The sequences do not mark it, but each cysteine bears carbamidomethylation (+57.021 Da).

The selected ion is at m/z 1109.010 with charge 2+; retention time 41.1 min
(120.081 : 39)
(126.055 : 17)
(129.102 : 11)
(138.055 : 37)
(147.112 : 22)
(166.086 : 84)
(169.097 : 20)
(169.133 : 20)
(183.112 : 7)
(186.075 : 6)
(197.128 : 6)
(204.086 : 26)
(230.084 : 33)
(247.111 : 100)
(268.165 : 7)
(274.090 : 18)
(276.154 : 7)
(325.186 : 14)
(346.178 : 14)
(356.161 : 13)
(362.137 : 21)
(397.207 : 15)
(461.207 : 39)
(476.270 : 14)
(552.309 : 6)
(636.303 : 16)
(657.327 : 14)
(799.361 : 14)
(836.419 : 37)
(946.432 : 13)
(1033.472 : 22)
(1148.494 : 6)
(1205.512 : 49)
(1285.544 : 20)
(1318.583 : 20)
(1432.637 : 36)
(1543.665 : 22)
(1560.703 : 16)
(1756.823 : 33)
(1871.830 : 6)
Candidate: VM(ox)VDPVQNLGDSFYCSIEK
Posterior probability: 99%
Other contenders: n/a
Chemical formula: C96H149N23O33S2
Protein: FRAS1-related extracellular matrix protein 2 (FREM2, Q5SZK8)
Location: 2898-2916
Taxon: Homo sapiens
Precursor neutral mass: 2216.005 Da
Residues the ladder does not order: V1-M2, P5-V6, S16-I17
Peak annotations: 120.081 (immonium F), 129.102 (y1-H2O+), 147.112 (y1+), 169.133 (int. PV-CO), 183.112 (b2-CH4SO+), 197.128 (int. PV), 247.111 (b2+), 276.154 (y2+), 325.186 (int. PVQ), 346.178 (b3+), 362.137 (int. M(ox)VD), 397.207 (b4-CH4SO+), 461.207 (b4+), 476.270 (y4+), 552.309 (int. PVQNL), 636.303 (y5+), 657.327 (b6+), 799.361 (y6+), 946.432 (y7+), 1033.472 (y8+), 1148.494 (y9+), 1205.512 (y10+), 1318.583 (y11+), 1432.637 (y12+), 1543.665 (y13-NH3+), 1560.703 (y13+), 1756.823 (y15+), 1871.830 (y16+)

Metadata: The sample was sourced from Homo sapiens. Conditions of this sample: material: urine; clinical group: healthy; extract: protein fraction (ultrafiltration retentate, digested); fraction: fraction 3-5; method: LC-MS/MS, Q Exactive. Fragmentation was done with HCD.